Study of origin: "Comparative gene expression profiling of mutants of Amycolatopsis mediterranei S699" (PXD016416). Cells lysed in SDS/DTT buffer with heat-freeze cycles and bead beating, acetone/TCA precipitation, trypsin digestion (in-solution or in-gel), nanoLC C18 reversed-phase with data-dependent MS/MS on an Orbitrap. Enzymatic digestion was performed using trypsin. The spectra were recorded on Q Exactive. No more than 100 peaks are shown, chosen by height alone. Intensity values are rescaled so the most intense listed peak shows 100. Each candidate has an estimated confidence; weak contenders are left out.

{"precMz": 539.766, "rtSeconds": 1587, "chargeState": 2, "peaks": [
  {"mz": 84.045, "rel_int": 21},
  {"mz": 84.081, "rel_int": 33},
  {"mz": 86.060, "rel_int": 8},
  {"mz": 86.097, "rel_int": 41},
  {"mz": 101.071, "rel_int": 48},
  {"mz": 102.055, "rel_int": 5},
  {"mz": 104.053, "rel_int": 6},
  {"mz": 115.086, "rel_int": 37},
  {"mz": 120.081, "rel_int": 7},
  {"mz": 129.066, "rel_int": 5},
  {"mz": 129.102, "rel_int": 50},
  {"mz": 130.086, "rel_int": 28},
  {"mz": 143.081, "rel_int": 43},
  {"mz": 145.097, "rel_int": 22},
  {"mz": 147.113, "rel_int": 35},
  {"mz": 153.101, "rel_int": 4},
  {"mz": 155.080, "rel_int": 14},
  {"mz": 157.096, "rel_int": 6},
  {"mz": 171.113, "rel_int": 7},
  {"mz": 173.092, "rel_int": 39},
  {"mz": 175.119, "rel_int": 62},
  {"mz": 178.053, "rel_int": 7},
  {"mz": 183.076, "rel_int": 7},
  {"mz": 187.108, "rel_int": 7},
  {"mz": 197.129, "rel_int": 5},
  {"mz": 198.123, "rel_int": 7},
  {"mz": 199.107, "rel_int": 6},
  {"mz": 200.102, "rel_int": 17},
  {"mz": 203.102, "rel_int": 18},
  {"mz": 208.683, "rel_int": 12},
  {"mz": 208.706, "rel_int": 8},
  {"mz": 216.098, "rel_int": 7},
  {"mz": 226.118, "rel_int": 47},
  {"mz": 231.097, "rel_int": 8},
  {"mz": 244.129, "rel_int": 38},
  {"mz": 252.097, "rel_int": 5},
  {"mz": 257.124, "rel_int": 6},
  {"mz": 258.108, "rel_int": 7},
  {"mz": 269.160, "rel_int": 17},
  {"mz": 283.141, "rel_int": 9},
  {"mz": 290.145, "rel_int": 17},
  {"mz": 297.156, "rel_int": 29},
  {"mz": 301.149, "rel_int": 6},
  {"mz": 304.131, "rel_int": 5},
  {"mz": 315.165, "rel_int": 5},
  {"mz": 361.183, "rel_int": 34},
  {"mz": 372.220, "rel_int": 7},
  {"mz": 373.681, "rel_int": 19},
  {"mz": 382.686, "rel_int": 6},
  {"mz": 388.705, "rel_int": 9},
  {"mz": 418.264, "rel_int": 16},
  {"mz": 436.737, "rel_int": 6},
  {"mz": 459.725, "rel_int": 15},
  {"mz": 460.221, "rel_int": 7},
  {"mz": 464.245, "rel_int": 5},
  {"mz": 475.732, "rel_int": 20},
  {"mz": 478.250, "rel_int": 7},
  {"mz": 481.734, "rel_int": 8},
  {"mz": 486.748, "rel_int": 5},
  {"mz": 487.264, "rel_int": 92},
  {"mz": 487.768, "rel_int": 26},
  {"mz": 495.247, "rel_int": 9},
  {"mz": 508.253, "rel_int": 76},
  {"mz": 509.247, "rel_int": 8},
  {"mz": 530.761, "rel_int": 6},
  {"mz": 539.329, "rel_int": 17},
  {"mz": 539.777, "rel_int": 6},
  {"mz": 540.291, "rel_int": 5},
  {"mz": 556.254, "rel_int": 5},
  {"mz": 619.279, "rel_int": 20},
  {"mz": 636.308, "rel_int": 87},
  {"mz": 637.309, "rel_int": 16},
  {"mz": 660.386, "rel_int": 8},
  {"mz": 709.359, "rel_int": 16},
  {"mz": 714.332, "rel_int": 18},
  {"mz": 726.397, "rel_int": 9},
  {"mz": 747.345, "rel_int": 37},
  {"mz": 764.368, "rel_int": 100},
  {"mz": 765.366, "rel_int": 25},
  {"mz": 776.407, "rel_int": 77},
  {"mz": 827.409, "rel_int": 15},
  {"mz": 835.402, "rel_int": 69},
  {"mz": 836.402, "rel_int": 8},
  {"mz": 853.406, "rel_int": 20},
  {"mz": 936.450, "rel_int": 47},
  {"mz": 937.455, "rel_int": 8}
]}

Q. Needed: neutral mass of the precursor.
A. (m/z − 1.00728) × 2 = 1077.517 Da.

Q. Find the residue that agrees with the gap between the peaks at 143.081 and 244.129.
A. The observed gap, 101.048, agrees with the residue mass of threonine (T), 101.048.

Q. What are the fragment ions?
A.
175.119: y1
290.145: y2
361.183: y3
508.253: y4
636.308: y5
764.368: y6
382.686: y6++
835.402: y7
936.450: y8
143.081: b2
244.129: b3
315.165: b4
619.279: y5-NH3
747.345: y6-NH3
373.681: y6-H2O++
459.725: y8-H2O++
495.247: y9-H2O++
226.118: b3-H2O
297.156: b4-H2O
115.086: a2
530.761: precursor-H2O++
145.097: internal-AT-CO
155.080: internal-AT-H2O
173.092: internal-AT
200.102: internal-AQ
257.124: internal-QQ
283.141: internal-TAQ-H2O
301.149: internal-TAQ
84.045: imm(Q-NH3)
101.071: imm(Q)
120.081: imm(F)
637.309: y5 isotope
765.366: y6 isotope
836.402: y7 isotope
937.455: y8 isotope

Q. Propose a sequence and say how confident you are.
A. AATAQQFADR
Reliability: 0.99

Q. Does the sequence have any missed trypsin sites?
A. The peptide contains none.